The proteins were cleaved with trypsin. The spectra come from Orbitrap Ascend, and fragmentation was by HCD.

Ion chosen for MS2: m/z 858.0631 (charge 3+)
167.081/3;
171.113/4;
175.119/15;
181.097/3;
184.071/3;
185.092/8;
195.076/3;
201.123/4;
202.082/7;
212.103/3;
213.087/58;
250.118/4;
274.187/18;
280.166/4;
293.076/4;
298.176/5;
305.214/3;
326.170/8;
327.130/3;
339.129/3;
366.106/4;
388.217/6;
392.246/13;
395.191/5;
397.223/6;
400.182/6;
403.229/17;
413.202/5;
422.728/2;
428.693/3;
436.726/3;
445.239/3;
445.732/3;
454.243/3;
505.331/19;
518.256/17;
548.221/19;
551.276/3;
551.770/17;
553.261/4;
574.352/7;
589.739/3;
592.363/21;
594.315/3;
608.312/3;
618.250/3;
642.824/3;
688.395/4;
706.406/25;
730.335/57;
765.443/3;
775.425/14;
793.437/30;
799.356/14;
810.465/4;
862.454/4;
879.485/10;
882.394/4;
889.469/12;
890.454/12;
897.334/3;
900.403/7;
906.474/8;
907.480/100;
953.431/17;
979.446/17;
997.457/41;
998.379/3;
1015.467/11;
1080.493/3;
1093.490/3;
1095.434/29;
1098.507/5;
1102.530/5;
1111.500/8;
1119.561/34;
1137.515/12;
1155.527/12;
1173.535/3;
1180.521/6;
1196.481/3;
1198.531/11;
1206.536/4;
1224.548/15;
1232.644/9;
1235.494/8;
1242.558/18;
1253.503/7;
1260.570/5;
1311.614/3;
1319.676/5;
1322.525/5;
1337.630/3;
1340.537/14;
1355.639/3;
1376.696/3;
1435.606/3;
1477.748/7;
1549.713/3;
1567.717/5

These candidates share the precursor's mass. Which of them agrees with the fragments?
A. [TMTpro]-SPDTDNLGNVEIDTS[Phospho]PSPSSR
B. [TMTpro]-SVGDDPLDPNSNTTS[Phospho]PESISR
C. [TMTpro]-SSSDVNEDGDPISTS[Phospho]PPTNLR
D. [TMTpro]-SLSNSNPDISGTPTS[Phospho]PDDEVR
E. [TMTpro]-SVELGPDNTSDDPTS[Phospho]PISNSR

[TMTpro]-SLSNSNPDISGTPTS[Phospho]PDDEVR, listed as D.

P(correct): 99%
Fragment ions: 907.480 b6; 213.087 internal-PD; 730.335 y6; 997.457 y9-H3PO4; 1119.561 b8; 793.437 b5; 1095.434 y9; 706.406 b4; 592.363 b3; 548.221 y9++; 505.331 b2; 1242.558 y12-H3PO4; 274.187 y2; 518.256 y4; 403.229 y3; 175.119 y1; 799.356 y7-H3PO4; 775.425 b5-H2O; 1340.537 y12; 392.246 b1; 1155.527 y11-H3PO4; 890.454 b6-NH3; 889.469 b6-H2O; 879.485 a6; 1232.644 b9; 326.170 internal-PDI; 1235.494 y11-H2O; 185.092 internal-PD-CO; 900.403 y8-H3PO4; 574.352 b3-H2O; 202.082 internal-SN; 1477.748 b12; 1253.503 y11; 400.182 y7-H3PO4++; 1567.717 y15-H3PO4; 1319.676 b10; 1098.507 y10-H3PO4; 413.202 internal-PDIS; 1322.525 y12-H2O; 1102.530 b8-NH3; 366.106 internal-PTS[Phospho]; 201.123 internal-LS; 688.395 b4-H2O; 184.071 internal-SN-H2O; 897.334 y7; 765.443 a5; 998.379 y8; 327.130 internal-NPD; 618.250 y11-H2O++; 1355.639 y13-H3PO4; 1376.696 b11; 1196.481 y10; 589.739 y10-H2O++; 212.103 internal-NP; 305.214 intact tag; 1435.606 y13-H2O